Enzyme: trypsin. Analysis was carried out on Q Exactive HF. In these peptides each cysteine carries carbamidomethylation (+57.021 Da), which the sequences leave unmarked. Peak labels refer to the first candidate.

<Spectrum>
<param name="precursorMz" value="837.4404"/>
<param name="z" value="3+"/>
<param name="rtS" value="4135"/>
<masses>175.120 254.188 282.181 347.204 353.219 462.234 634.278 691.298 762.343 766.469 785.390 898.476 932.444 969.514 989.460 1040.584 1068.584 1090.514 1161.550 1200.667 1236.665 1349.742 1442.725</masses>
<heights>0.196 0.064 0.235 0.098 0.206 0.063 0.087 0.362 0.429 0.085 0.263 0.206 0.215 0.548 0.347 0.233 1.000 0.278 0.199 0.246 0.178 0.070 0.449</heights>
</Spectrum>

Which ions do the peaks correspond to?
175.120 → y(1)
347.204 → y(3)
462.234 → y(4)
634.278 → y(6)
691.298 → y(7)
762.343 → y(8)
932.444 → y(10)
989.460 → y(11)
1090.514 → y(12)
1161.550 → y(13)
1442.725 → y(16)
785.390 → b(8)
898.476 → b(9)
969.514 → b(10)
1068.584 → b(11)
1236.665 → b(13)
1349.742 → b(14)
1040.584 → a(11)
282.181 → int. PAI
353.219 → int. PAIA

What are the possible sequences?
1. RGDLNSAAIAVPAIATGGIAGGDDATR, probability 0.99

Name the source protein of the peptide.
non-specific serine/threonine protein kinase (MLI01_01250, A0A4Y4B424, Microbacterium maritypicum), residues 271 to 297; the same sequence is also encoded elsewhere (other genes: 2).